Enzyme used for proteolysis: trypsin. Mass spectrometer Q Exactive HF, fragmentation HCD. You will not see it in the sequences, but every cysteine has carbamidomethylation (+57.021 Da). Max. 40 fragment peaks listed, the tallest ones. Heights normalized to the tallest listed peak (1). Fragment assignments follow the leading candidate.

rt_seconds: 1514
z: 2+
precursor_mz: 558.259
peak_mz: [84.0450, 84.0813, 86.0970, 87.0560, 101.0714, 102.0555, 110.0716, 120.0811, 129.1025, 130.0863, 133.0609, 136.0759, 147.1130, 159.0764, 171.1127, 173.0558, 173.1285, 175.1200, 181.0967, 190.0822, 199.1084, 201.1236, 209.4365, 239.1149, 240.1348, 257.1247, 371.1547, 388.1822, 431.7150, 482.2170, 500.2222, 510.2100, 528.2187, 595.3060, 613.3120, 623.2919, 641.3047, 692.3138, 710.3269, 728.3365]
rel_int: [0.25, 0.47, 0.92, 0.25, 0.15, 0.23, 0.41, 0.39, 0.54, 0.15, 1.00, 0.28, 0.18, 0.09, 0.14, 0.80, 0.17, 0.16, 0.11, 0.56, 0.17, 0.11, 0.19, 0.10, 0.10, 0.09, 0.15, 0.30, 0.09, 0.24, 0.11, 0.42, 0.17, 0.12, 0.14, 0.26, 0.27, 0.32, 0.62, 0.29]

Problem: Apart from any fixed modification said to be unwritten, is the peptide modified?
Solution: The answer is no.

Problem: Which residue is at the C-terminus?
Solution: The residue is asparagine (N).

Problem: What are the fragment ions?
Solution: 133.0609 = y1 +N; 190.0822 = y2 +G; 388.1822 = y4 +PT; 528.2187 = b5; 641.3047 = b6 +L; 728.3365 = b7 +S; 173.0558 = y2-NH3; 371.1547 = y4-NH3; 510.2100 = b5-H2O; 623.2919 = b6-H2O; 710.3269 = b7-H2O; 102.0555 = a1; 159.0764 = a2; 500.2222 = a5; 613.3120 = a6; 171.1127 = int PT-CO; 173.1285 = int LS-CO; 181.0967 = int PT-H2O; 199.1084 = int PT; 201.1236 = int LS; 84.0450 = immonium E-H2O; 86.0970 = immonium L/I; 87.0560 = immonium N; 110.0716 = immonium H; 120.0811 = immonium F

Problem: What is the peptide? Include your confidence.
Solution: EGFGHLSPTGN
Chance of being right: 99%

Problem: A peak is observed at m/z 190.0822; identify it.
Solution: The ion at m/z 190.0822 is y2, corresponding to the last 2 residues (GN), charge 1+.

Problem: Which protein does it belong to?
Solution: Fibrinogen gamma chain (FGG, A0A452RFM3, Ursus americanus), residues 239 to 249; number of other genes with the same peptide: 1.

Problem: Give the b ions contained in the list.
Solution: b5, b6 and b7.